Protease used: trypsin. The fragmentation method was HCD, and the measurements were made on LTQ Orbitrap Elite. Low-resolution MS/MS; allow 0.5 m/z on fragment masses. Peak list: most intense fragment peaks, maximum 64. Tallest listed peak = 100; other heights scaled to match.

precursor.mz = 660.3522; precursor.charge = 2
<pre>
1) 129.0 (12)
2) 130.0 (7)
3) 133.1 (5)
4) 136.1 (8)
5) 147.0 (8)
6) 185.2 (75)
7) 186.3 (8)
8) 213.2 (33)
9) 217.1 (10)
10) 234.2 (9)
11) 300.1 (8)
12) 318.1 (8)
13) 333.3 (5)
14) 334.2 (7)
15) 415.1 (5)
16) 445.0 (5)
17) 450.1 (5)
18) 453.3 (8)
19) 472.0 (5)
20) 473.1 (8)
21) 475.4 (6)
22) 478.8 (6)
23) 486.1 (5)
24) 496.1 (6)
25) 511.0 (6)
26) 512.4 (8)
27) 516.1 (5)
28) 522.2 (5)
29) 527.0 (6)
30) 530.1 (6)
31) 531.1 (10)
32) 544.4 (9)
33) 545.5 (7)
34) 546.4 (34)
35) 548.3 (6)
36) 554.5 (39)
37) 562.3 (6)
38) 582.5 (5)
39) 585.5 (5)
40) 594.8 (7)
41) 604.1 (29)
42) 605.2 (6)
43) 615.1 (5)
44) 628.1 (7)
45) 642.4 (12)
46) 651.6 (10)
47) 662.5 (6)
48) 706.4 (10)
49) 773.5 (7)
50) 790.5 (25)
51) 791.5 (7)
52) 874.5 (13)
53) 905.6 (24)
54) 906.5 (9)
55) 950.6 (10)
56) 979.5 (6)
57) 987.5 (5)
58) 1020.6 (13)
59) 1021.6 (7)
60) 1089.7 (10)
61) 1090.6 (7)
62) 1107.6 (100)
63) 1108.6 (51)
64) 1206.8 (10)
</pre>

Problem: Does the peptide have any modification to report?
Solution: None.

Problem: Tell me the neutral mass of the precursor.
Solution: Multiplying (m/z − 1.00728) by 2 gives a neutral mass of 1318.690 Da.

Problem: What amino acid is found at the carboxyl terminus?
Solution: Lysine [K].

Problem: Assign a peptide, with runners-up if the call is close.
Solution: IVSDDMIGRVSK
Conf.: 99%

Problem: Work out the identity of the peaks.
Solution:
m/z 147.0: y1
m/z 185.2: a2
m/z 213.2: b2
m/z 217.1: y2-NH3
m/z 234.2: y2
m/z 300.1: b3
m/z 333.3: y3
m/z 453.3: y8²⁺
m/z 511.0: y9²⁺
m/z 512.4: b5-H2O
m/z 546.4: y5
m/z 554.5: y10²⁺
m/z 604.1: y11²⁺
m/z 642.4: y6-NH3
m/z 651.6: precursor-H2O²⁺
m/z 773.5: y7-NH3
m/z 790.5: y7
m/z 791.5: y7 iso1
m/z 905.6: y8
m/z 906.5: y8 iso1
m/z 987.5: b9
m/z 1020.6: y9
m/z 1021.6: y9 iso1
m/z 1089.7: y10-H2O
m/z 1107.6: y10
m/z 1108.6: y10 iso1
m/z 1206.8: y11

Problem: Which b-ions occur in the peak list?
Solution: b2, b3 and b9.